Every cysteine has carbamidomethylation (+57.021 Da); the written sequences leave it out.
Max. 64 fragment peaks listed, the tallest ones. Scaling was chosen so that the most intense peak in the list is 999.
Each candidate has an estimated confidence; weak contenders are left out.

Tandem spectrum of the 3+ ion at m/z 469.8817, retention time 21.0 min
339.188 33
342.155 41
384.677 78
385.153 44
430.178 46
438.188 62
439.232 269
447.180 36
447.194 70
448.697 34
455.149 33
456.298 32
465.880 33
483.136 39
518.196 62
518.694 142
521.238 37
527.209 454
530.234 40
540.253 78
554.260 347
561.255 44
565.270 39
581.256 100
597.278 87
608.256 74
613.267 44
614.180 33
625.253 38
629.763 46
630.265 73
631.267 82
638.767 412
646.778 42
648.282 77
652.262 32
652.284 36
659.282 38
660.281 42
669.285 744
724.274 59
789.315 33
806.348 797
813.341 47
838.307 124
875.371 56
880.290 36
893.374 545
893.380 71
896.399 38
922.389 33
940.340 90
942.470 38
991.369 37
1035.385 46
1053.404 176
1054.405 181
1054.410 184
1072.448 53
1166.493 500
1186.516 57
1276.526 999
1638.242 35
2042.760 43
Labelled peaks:
439.23  y3 +TYR
554.26  y4 +D
669.29  y5 +D
806.35  y6 +H
893.37  y7 +S
447.19  y7 2+
1053.40  y8 +C
527.21  y8 2+
1166.49  y9 +I
652.26  y5-NH3
789.32  y6-NH3
875.37  y7-H2O
438.19  y7-H2O 2+
518.69  y8-NH3 2+
608.26  b10-H2O 2+
1054.41  y8 M+1
1054.41  y8 M+1
Assignment: IQICSHDDTYR
Estimated confidence: near certain
PTMs: only the fixed ones
Precursor mass error: -1.1 ppm
Intensity explained: 56%
Backbone bonds with an ion: 7 of 10
Neutral mass: 1406.623 Da

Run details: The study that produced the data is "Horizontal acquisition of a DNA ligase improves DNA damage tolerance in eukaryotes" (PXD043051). Organism(s): Adineta vaga. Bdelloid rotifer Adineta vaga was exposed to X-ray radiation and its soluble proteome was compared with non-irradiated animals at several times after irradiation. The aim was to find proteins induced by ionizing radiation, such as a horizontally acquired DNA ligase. Protease for the digest: trypsin. Acquisition was done on timsTOF Pro.